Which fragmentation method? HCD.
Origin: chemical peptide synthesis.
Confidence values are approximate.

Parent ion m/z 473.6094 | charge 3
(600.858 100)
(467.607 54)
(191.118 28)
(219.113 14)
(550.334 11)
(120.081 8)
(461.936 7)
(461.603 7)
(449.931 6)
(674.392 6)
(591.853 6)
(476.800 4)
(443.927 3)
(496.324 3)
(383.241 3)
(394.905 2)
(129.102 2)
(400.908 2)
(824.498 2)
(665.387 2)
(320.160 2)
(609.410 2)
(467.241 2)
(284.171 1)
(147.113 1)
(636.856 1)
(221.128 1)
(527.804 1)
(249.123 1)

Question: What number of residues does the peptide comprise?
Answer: 12 amino acid residues.

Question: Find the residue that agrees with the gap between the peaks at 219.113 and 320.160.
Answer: The interval measures 101.047 and matches threonine (T), residue mass 101.048.

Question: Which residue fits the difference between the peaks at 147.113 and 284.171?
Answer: The peaks are 137.058 apart, matching histidine (H) with residue mass 137.059.

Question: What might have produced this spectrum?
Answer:
* AFTFKSQLIVHK, 0.99

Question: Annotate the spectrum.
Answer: 120.08 (imm F) | 129.10 (y1-18) | 147.11 (y1) | 191.12 (a2) | 219.11 (b2) | 221.13 (internal FT-28) | 249.12 (internal FT) | 284.17 (y2) | 320.16 (b3) | 383.24 (y3) | 400.91 (y10(3+)) | 449.93 (y11(3+)) | 467.61 (parent-18(3+)) | 476.80 (y8(2+)) | 496.32 (y4) | 550.33 (y9(2+)) | 591.85 (y10-18(2+)) | 600.86 (y10(2+)) | 609.41 (y5) | 636.86 (b11(2+)) | 665.39 (y11-18(2+)) | 674.39 (y11(2+)) | 824.50 (y7)